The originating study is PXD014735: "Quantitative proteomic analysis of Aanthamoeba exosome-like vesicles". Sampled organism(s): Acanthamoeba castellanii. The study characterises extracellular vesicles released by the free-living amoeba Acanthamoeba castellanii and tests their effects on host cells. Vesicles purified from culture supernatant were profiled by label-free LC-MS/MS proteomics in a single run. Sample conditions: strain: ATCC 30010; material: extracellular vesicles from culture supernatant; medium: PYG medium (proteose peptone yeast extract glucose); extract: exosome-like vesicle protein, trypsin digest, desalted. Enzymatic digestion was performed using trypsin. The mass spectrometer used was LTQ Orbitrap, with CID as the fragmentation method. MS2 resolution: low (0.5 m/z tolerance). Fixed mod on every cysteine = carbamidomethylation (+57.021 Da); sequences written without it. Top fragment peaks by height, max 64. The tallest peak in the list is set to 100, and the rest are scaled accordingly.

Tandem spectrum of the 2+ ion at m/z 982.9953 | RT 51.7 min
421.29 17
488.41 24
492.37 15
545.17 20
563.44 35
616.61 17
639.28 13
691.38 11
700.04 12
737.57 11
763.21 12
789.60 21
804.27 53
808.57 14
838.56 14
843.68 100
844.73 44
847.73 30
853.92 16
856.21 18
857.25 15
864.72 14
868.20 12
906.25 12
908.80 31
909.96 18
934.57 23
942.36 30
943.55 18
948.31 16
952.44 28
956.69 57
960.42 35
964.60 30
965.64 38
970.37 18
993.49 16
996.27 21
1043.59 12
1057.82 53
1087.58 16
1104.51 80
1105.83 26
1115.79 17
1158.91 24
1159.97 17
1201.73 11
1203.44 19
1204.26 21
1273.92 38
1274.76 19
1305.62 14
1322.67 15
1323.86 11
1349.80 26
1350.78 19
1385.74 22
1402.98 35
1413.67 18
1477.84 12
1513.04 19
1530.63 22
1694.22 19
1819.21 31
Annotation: y4 at 488.41, b5 at 492.37, b6 at 563.44, y5 at 616.61, y13^2 at 737.57, b8-H2O at 789.60, y7 at 843.68, y7+i at 844.73, y15^2 at 847.73, y8 at 956.69, y9 at 1057.82, y10 at 1158.91, y10+i at 1159.97, y11 at 1273.92, y11+i at 1274.76, b13 at 1349.80, b13+i at 1350.78, y12 at 1402.98, b14 at 1477.84, y14-H2O at 1513.04, y15 at 1694.22, b17 at 1819.21
Likeliest peptide: GVDYGAEDTTINLQELVK
Estimated probability: 99%
Monoisotopic mass: 1963.9739 Da | Precursor error: +1.1 ppm | Bond coverage: 11 of 17 | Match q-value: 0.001 | Protein: DUF1838 domain-containing protein (ACA1_090280, L8GUQ6) | Residues: 22-39 | Species: Acanthamoeba castellanii | Measured neutral mass: 1963.976 Da | Specificity: one end was not made by the enzyme | Order taken from the database: G1-D3, Y4-G5, N12-L13, E15-V17